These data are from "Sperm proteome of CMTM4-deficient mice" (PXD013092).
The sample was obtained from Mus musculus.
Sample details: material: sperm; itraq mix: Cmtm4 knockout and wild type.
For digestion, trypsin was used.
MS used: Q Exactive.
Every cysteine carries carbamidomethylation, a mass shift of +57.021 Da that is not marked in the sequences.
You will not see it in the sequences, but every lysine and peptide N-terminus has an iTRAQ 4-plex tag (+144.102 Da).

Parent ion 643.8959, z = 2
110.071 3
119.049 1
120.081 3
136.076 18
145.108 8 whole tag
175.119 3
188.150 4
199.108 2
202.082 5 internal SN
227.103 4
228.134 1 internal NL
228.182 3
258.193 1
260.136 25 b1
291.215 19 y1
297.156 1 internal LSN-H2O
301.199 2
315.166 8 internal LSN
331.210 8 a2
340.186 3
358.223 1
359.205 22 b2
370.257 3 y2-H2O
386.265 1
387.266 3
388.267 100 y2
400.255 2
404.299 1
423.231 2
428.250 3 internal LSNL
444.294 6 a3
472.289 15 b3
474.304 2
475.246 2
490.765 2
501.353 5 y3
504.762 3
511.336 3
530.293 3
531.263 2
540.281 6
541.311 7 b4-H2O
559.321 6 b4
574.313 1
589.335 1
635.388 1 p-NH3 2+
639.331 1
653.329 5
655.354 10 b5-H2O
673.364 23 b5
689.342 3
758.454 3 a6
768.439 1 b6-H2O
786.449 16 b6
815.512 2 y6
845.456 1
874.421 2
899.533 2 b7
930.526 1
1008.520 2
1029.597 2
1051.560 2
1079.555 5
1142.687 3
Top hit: DVLSNLIPK [very strong]
Modified residues: only the fixed ones; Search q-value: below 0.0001; Protein: Citrate synthase, mitochondrial (Cs, Q9CZU6); Protein positions: 35-43; Measured neutral mass: 1285.777 Da; Residues whose order the peaks leave open: none